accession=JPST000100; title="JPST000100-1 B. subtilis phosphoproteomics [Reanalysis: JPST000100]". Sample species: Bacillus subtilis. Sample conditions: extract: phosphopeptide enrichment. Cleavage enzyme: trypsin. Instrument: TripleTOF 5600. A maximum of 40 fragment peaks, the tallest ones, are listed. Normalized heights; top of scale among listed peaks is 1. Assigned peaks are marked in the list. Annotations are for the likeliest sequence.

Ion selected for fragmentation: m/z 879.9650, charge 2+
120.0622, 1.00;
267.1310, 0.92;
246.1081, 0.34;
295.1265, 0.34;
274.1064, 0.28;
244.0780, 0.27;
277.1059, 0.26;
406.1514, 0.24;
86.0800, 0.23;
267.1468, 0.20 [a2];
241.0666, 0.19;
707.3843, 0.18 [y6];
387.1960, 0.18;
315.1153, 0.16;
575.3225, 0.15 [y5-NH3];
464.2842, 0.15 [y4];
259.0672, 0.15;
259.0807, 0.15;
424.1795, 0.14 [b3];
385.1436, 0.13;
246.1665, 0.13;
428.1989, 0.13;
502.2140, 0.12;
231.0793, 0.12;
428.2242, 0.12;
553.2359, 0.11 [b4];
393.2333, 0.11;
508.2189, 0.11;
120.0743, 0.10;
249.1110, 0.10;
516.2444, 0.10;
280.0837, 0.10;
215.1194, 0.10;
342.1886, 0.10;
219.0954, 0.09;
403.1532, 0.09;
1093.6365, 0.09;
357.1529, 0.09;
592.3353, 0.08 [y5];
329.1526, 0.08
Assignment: FFEEIC(cam)LLDQAFVK, 0.90
PTMs: carbamidomethylation on C6
Elemental formula: C83H123N17O23S
Mass error: +25.9 ppm
Share of listed intensity explained: 13%
Bonds covered: 5 of 13
Protein: Elongation factor Ts (tsf, P80700)
Protein's organism: Bacillus subtilis
Order not fixed by the main ion series: F1-E3, I5-L8, A11-K14